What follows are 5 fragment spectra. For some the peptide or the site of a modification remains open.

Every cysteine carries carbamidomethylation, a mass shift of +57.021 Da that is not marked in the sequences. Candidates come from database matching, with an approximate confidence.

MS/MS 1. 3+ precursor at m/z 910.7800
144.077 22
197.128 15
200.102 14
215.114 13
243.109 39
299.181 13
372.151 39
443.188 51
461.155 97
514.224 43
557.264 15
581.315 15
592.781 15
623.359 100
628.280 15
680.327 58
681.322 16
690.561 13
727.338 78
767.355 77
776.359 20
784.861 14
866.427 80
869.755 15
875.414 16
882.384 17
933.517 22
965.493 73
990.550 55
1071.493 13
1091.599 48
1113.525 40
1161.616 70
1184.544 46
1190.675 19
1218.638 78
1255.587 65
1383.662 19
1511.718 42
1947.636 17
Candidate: ELAQRQEEEAAQQGPVVVSPASDYK with an M+1 precursor
How sure: likely
Alternatives: ELAQRQEEEAAQQ[Deamidated]GPVVVSPASDYK (unlikely)
Fragment assignments under the best match: 197.128 [int PV], 200.102 [int AQ], 557.264 [b9²⁺], 581.315 [y11²⁺], 592.781 [b10²⁺], 680.327 [y6], 767.355 [y7], 776.359 [b14-NH3²⁺], 784.861 [b14²⁺], 866.427 [y8], 965.493 [y9], 1113.525 [b9], 1161.616 [y11], 1184.544 [b10], 1218.638 [y12], 1255.587 [b11], 1383.662 [b12], 1511.718 [b13]

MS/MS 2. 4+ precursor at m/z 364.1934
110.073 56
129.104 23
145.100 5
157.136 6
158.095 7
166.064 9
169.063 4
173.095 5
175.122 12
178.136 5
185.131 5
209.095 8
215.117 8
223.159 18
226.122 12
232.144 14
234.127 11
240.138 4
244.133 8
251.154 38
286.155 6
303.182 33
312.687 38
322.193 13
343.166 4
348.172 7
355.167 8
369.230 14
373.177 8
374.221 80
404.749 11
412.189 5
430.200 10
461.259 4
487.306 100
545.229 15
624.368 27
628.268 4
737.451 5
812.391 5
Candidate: DKEGN[Deamidated]TALHLAAGR
How sure: confident
Alternatives: -
Stretches of unproven order: D1-K2
Fragment assignments: 110.073 [imm(H)], 145.100 [int TA-CO], 157.136 [int AL-CO], 158.095 [y1-NH3], 173.095 [int TA], 175.122 [y1], 185.131 [int AL], 215.117 [y2-NH3], 223.159 [int LH-CO], 226.122 [b2-H2O], 232.144 [y2], 244.133 [b2], 251.154 [int LH], 286.155 [y3-NH3], 303.182 [y3], 312.687 [y6²⁺], 322.193 [int ALH], 355.167 [b3-H2O], 369.230 [y7²⁺], 373.177 [b3], 374.221 [y4], 404.749 [y8²⁺], 412.189 [b4-H2O], 430.200 [b4], 487.306 [y5], 545.229 [b5], 624.368 [y6], 628.268 [b6-H2O], 737.451 [y7], 812.391 [b8-H2O]

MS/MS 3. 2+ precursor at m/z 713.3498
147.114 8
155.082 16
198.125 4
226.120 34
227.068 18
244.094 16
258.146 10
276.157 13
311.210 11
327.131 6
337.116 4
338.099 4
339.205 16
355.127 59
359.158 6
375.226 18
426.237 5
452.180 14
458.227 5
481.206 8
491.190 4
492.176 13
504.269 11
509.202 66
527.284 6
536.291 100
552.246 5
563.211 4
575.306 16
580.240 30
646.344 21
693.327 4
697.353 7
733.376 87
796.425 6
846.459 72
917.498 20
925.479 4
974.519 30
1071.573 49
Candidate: [Gln->pyro-Glu]-QDQPGALSAAEVEK
How sure: confident
Alternatives: -
Stretches of unproven order: Q1-D2
Fragment assignments: 147.114 [y1], 155.082 [int PG], 198.125 [int QP-CO], 226.120 [int QP], 227.068 [b2], 244.094 [int DQ], 258.146 [y2-H2O], 276.157 [y2], 327.131 [a3], 337.116 [b3-H2O], 338.099 [b3-NH3], 339.205 [int PGAL], 355.127 [b3], 359.158 [int SAAE], 375.226 [y3], 426.237 [int PGALS], 452.180 [b4], 481.206 [a5], 491.190 [b5-H2O], 492.176 [b5-NH3], 504.269 [y4], 509.202 [b5], 527.284 [y11-H2O²⁺], 536.291 [y11²⁺], 552.246 [a6], 563.211 [b6-NH3], 575.306 [y5], 580.240 [b6], 646.344 [y6], 693.327 [b7], 733.376 [y7], 846.459 [y8], 917.498 [y9], 974.519 [y10], 1071.573 [y11]

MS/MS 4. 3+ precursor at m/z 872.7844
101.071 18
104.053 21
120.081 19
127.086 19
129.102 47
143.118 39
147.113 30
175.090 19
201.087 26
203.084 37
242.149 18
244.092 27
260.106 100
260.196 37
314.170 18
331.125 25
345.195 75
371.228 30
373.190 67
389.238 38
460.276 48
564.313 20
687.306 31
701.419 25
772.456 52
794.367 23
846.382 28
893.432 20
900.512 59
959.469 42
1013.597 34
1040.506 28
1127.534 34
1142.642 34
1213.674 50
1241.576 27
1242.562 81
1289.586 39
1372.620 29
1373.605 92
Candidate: KLEGDSTDLSDQIAELQAQIAELK with an M+1 precursor
How sure: probable
Alternatives: -
Stretches of unproven order: K1-E3, G4-D8, S10-Q12, Q19-I20
Fragment assignments: 101.071 [imm(Q)], 129.102 [y1-H2O], 147.113 [y1], 260.196 [y2], 314.170 [int IAE], 331.125 [int SDQ], 371.228 [b3], 389.238 [y3], 460.276 [y4], 701.419 [y6], 772.456 [y7], 846.382 [b8], 900.512 [y8], 959.469 [b9], 1013.597 [y9], 1142.642 [y10], 1213.674 [y11], 1289.586 [b12]

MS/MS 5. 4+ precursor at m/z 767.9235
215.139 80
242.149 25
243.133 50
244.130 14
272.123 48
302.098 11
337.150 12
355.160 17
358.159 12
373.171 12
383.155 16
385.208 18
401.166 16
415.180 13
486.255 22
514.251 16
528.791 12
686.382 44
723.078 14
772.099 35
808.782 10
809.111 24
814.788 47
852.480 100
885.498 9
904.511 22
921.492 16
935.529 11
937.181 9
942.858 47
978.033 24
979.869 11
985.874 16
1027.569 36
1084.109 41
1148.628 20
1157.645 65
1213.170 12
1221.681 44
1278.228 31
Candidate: IEDGVLQFLVLLVAGRSSDRVDGPASNLK
How sure: confident
Alternatives: -
Stretches of unproven order: L12-D19, R20-D22, G23-K29
Fragment assignments: 215.139 [a2], 242.149 [int LQ], 243.133 [b2], 272.123 [int DGV], 302.098 [int EDG], 358.159 [b3], 385.208 [int DGVL], 401.166 [int EDGV], 415.180 [b4], 486.255 [a5], 514.251 [b5], 528.791 [y10²⁺], 686.382 [y7], 723.078 [y21³⁺], 772.099 [y22³⁺], 814.788 [y23³⁺], 852.480 [y24³⁺], 885.498 [y25³⁺], 904.511 [y26³⁺], 921.492 [y18²⁺], 942.858 [y27³⁺], 978.033 [y19²⁺], 985.874 [y28³⁺], 1027.569 [y20²⁺], 1084.109 [y21²⁺], 1148.628 [y22-H2O²⁺], 1157.645 [y22²⁺], 1213.170 [y23-NH3²⁺], 1221.681 [y23²⁺], 1278.228 [y24²⁺]

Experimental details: Sample species: Homo sapiens. The protein sample was treated with trypsin for digestion. Dissociation method: HCD.